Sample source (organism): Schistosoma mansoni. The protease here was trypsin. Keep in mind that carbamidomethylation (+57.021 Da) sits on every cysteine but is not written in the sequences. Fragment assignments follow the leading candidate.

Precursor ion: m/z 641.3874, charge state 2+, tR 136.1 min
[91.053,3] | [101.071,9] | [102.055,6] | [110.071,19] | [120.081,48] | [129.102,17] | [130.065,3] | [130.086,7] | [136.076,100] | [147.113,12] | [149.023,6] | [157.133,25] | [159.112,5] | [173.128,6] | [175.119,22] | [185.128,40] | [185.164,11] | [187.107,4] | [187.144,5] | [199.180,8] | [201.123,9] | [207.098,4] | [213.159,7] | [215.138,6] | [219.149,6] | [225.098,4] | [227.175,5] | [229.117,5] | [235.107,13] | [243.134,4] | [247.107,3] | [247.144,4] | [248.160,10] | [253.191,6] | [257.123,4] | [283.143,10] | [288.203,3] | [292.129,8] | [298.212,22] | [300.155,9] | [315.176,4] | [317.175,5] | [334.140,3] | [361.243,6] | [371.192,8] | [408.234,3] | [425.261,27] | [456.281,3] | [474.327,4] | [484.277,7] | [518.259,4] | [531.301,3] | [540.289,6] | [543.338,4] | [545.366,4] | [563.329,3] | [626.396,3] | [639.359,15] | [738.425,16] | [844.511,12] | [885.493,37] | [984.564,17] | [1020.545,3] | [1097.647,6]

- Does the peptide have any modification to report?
  Modifications to report: none.

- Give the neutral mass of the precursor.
  The m/z less the proton mass (1.00728), all multiplied by 2, is 1280.760 Da.

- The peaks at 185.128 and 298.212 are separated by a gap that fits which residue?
  Difference 113.084, in line with leucine or isoleucine (L/I) (residue mass 113.084).

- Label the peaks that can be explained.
  175.119 → y1
288.203 → y2
425.261 → y3
540.289 → y4
639.359 → y5
738.425 → y6
885.493 → y7
984.564 → y8
1097.647 → y9
185.128 → b2
298.212 → b3
408.234 → y3-NH3
157.133 → a2
185.164 → int LV-CO
199.180 → int LL-CO
213.159 → int LV
219.149 → int VF-CO
227.175 → int LL
247.144 → int VF
110.071 → H immonium
120.081 → F immonium

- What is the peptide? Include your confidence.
  1. ALLVFVVDHIR, firm

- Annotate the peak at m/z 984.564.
  The ion observed at m/z 984.564 is y8. It represents the last 8 residues (VFVVDHIR), charge 1+.

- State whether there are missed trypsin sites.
  No, none.

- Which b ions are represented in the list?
  b2 and b3.